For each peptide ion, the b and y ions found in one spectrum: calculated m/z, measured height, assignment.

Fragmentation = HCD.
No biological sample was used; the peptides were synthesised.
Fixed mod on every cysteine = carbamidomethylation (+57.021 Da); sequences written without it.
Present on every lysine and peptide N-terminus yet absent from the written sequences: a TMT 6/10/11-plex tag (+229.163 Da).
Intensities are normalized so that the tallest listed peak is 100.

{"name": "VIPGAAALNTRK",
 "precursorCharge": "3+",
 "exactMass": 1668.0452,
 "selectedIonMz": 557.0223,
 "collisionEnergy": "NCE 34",
 "mass": [614.3722,329.2386,442.3227,670.9142,376.2757,667.4340,809.5082,738.4711,317.2159,565.8458,596.3969,647.3956,1227.7371,374.2374,430.7794,466.2979,501.8165,537.3351,747.4675,1073.6628,922.5923],
 "rel_int": [100,41,36,28,11,7,7,6,3,3,3,3,3,2,2,2,2,2,2,2,1],
 "ion": ["y10^2+","b1","b2","y11^2+","y1","b5","b7","b6","y3^2+","y9^2+","b4","b11^2+","y10","y4^2+","y5^2+","y6^2+","y7^2+","y8^2+","y4","y8","b8"]}

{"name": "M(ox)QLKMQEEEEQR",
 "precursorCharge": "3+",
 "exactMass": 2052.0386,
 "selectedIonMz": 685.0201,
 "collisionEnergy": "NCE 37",
 "mass": [303.1775,175.1190,838.9274,690.3053,432.2201,561.2627,1078.4470,774.8981,811.4201,488.3067,718.3561,819.3479,682.3776,746.8989,875.9414,947.4065,1676.8475,377.2056,553.8270,617.8563,618.3483,939.9707,505.2642,1435.7048],
 "rel_int": [100,55,31,24,23,21,21,19,16,12,12,12,11,11,11,11,9,7,7,5,5,5,4,1],
 "ion": ["y2","y1","y11^2+","y5","y3","y4","y8","y10^2+","b9^2+","b4^2+","y9^2+","y6","b7^2+","b8^2+","b10^2+","y7","y11","b1","b5^2+","b6^2+","b3","b11^2+","b2","y9"]}

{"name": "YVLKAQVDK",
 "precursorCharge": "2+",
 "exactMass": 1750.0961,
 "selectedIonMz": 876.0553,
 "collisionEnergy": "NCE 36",
 "mass": [376.2757,1375.8350,789.4668,962.6439,393.2336,688.4211,492.3019,1260.8080,1259.8087,605.3860,1146.7247,679.9422,491.3027,1033.6810,1161.7396,718.4297,1358.8772,590.3711,630.4080,581.3734,630.9077,573.8660,481.8256,517.3442],
 "rel_int": [100,51,38,37,31,31,30,22,21,20,20,19,18,18,18,16,14,11,11,9,8,7,2,2],
 "ion": ["y1","b8","y5","b4","b1","b8^2+","b2","b7","y7","b3","y6","y8^2+","y2","b5","b6","y4","y8","y3","y7^2+","b6^2+","b7^2+","y6^2+","b4^2+","b5^2+"]}

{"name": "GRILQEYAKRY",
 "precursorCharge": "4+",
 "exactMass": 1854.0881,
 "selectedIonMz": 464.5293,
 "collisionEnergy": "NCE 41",
 "mass": [463.7847,222.1500,399.2634,593.8245,383.7423,465.2740,650.3666,506.6450,580.8349,529.7952,182.0812,335.2341,545.3163,287.1917,706.9086,926.5621,669.4609,338.1823],
 "rel_int": [100,61,61,52,44,44,44,43,33,31,22,22,20,19,17,17,13,9],
 "ion": ["b6^2+","b2^2+","b5^2+","y7^2+","y4^2+","y5^2+","y8^2+","b9^3+","b8^2+","y6^2+","y1","b4^2+","b7^2+","b1","y9^2+","b6","b4","y2"]}